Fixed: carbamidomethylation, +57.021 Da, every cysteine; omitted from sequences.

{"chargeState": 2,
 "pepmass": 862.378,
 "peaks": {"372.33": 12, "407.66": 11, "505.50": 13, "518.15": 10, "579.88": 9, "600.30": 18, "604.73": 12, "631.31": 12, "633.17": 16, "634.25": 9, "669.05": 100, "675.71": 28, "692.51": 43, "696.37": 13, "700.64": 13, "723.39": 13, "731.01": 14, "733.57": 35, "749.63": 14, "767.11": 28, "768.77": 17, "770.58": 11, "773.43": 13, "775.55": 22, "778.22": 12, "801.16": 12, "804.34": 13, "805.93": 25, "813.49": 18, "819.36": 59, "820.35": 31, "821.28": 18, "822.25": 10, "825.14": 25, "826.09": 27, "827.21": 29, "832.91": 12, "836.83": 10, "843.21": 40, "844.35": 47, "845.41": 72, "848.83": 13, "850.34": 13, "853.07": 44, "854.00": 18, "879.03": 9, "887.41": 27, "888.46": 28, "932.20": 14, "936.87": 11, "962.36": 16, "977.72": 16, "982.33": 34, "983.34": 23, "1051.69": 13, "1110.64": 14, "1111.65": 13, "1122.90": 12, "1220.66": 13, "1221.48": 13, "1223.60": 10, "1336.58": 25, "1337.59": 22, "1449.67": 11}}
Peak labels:
* 633.17 = y6
* 819.36 = y7
* 982.33 = y8
* 1110.64 = y9
* 1336.58 = y11
* 669.05 = y11(2+)
* 733.57 = y12(2+)
* 1221.48 = y10-H2O
* 887.41 = b7-H2O
* 853.07 = parent-H2O(2+)
* 820.35 = y7 13C
* 983.34 = y8 13C
* 1337.59 = y11 13C
Candidates:
- EEEPEQYWQSAAEK, probability 99%
Formula: C75H106N18O29 | Bonds covered: 6 of 13 | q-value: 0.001 | From protein: Uncharacterized protein (KP509_04G054500, A0A8T2V0K8) | Protein positions: 72-85 | Protein's organism: Ceratopteris richardii | Neutral mass: 1722.741 Da

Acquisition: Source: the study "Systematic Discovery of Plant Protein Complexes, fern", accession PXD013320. Sample organism: Ceratopteris richardii. Sample details: run type: fraction series; material: frond extract; extract: native extract, size exclusion chromatography. The proteins were cleaved with trypsin. Measured on Orbitrap Fusion. Fragments were measured at unit resolution, so match them within 0.5 m/z.